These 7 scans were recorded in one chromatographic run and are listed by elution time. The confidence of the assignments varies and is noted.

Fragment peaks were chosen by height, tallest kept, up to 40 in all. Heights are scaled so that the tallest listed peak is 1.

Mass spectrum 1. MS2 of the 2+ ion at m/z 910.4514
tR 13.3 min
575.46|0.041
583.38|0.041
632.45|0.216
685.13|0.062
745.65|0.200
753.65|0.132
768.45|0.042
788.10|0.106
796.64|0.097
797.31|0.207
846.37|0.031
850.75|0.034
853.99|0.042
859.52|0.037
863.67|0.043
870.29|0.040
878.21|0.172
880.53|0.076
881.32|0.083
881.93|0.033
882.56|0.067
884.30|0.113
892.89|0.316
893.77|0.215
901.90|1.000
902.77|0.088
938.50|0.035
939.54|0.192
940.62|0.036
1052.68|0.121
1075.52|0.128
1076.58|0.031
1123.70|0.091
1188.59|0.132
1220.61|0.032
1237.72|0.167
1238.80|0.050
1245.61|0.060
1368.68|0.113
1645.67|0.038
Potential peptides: {"LNSHMNALH[Carbamidomethyl]LGSQANR": "favoured"}
Neutral mass: 1818.888 Da
Peak annotations:
m/z 575.46: y5
m/z 583.38: b5
m/z 632.45: y6
m/z 685.13: y12++
m/z 745.65: y7
m/z 753.65: y13++
m/z 768.45: b7
m/z 788.10: y14-H2O++
m/z 797.31: y14++
m/z 853.99: y15++
m/z 863.67: b8-H2O
m/z 881.32: b8
m/z 901.90: p-H2O++
m/z 939.54: y8
m/z 940.62: y8 isotope
m/z 1052.68: y9
m/z 1075.52: b9
m/z 1076.58: b9 isotope
m/z 1123.70: y10
m/z 1188.59: b10
m/z 1220.61: y11-NH3
m/z 1237.72: y11
m/z 1238.80: y11 isotope
m/z 1245.61: b11
m/z 1368.68: y12
m/z 1645.67: b15

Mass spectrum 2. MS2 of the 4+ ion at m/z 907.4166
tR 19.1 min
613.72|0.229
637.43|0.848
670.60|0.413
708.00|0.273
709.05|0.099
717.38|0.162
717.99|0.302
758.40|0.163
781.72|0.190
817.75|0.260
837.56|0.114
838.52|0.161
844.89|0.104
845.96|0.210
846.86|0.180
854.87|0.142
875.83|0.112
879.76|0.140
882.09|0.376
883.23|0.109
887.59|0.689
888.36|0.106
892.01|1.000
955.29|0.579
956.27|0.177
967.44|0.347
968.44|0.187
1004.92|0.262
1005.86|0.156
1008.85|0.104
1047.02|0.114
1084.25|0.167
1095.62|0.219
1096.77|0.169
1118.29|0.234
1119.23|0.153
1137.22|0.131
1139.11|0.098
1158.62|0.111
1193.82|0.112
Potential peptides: no confident match
Neutral mass: 3625.637 Da

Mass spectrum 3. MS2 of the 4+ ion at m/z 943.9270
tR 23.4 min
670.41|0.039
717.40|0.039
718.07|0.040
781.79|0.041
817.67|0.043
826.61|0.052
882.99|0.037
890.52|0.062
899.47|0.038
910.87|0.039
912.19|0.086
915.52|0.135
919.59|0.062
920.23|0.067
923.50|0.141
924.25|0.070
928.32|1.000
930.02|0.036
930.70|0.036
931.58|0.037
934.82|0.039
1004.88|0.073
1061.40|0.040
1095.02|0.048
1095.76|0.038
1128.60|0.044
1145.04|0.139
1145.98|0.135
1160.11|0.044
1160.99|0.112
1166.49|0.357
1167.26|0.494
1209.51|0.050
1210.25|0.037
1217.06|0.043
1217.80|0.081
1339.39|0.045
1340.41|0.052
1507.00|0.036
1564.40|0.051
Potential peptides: no confident match
Neutral mass: 3771.679 Da

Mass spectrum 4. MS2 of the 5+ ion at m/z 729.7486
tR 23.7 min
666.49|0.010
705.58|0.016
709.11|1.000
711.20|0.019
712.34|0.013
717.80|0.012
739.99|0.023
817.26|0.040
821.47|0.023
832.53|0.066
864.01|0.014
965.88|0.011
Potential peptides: unknown
Neutral mass: 3643.707 Da

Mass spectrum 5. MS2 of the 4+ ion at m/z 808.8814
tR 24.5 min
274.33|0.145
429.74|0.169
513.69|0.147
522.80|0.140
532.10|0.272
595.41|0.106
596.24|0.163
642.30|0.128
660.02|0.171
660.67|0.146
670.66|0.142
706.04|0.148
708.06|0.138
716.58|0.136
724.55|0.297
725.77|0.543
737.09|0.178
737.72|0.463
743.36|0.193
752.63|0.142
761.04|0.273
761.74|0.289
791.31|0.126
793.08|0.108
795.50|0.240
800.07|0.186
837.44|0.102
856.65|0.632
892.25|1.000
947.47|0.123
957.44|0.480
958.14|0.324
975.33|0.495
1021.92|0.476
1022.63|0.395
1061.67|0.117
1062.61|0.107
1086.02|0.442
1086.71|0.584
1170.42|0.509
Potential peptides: {"DVM[Oxidation]QNHLLQMLC[Carbamidomethyl]LVAMEKPASTN[Deamidated]SDDVR": "uncertain", "DVMQNHLLQM[Oxidation]LC[Carbamidomethyl]LVAMEKPASTN[Deamidated]SDDVR": "outside chance", "DVMQNH[Oxidation]LLQMLC[Carbamidomethyl]LVAMEKPASTN[Deamidated]SDDVR": "outside chance"}
The doubt is over which residue is modified.
Neutral mass: 3231.496 Da
Peak annotations, taking the likeliest candidate:
m/z 274.33: y2
m/z 670.66: b11++
m/z 724.55: b18+++
m/z 725.77: y13++
m/z 761.74: y14++
m/z 856.65: b14++
m/z 892.25: b15++
m/z 947.47: y17++ or y9-H2O
m/z 957.44: b16++
m/z 1021.92: b17++
m/z 1086.02: b18++
m/z 1170.42: b20++

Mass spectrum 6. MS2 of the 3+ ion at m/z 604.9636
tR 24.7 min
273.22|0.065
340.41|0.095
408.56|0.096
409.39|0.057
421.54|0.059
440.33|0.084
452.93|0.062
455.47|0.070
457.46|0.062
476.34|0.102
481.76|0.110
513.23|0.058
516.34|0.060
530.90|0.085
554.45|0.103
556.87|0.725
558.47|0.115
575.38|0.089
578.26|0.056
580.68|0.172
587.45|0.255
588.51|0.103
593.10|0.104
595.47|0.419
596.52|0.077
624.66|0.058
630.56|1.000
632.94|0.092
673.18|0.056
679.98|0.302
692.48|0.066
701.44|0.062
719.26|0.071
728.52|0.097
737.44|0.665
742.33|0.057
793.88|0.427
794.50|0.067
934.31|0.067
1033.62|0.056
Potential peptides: {"LILDVFC[Trioxidation]GSQMHFVR": "probable"}
Modifications: trioxidation on C7
Elemental formula: C80H125N21O23S2
From protein: Glucose-6-phosphate 1-dehydrogenase (G6PD, P11413)
Protein's organism: Homo sapiens
Neutral mass: 1811.869 Da
Order taken from the database: C7-G8, S9-M11, F13-R15
Peak annotations:
m/z 340.41: b3
m/z 421.54: y3
m/z 452.93: y7++
m/z 554.45: b5
m/z 556.87: y9++
m/z 558.47: y4
m/z 630.56: y10++
m/z 679.98: y11++
m/z 701.44: b6
m/z 728.52: y12-H2O++
m/z 737.44: y12++
m/z 793.88: y13++

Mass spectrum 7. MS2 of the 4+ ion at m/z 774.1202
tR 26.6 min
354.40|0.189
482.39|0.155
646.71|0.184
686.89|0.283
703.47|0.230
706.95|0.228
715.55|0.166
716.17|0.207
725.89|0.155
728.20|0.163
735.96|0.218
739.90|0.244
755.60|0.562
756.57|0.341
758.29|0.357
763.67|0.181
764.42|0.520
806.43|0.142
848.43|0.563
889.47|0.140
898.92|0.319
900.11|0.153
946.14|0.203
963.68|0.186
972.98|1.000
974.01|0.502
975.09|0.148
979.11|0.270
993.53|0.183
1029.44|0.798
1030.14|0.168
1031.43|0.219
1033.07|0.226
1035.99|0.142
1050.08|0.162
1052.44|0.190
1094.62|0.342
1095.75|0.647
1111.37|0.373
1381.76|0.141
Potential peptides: no peptide assigned
Neutral mass: 3092.452 Da

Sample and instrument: Sample origin: Homo sapiens. Experimental condition: strain: HEK293T; material: Flag-immunopurified G6PD from cells; genotype: G6PD site-specific acetyl-lysine K432; extract: in-gel trypsin digest of G6PD band. Digestion: trypsin. Peptides were fragmented with CID and the spectra were recorded on LTQ Orbitrap. Fragment tolerance: 0.5 m/z.